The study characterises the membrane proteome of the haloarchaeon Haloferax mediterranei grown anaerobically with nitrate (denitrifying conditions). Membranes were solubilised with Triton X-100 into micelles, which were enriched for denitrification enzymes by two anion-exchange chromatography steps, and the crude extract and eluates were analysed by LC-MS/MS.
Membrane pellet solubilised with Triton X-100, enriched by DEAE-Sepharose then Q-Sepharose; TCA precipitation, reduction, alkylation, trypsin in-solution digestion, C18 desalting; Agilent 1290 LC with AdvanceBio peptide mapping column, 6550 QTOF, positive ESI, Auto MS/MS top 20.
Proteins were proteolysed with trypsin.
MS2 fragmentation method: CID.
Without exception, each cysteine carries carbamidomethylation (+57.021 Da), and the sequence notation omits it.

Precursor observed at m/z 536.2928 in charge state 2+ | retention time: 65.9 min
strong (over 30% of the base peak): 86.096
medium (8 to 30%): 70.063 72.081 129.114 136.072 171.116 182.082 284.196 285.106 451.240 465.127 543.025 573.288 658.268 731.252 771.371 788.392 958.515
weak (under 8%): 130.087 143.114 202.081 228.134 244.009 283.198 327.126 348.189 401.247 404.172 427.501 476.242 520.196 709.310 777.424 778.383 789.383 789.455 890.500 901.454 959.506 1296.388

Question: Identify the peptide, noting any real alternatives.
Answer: LGLGPLHTTY
Probability: 98%
Other candidates: none found

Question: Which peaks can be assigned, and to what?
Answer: Imm-L/I 86.096; b2 171.116; Imm-P 70.063; b3 284.196; y1 182.082; y7 788.392; y8²⁺ 451.240; y9 958.515; b8 789.455; b9 890.500; internal GLG 228.134

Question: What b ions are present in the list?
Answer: b2, b3, b8 and b9.

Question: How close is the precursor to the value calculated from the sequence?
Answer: Against the calculated m/z of 536.2953, the error is -4.7 ppm.

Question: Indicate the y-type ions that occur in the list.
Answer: y1, y7, y8 and y9.

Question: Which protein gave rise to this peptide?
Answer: Nitrous-oxide reductase (nosZ, I3R9L6), residues 409 to 418.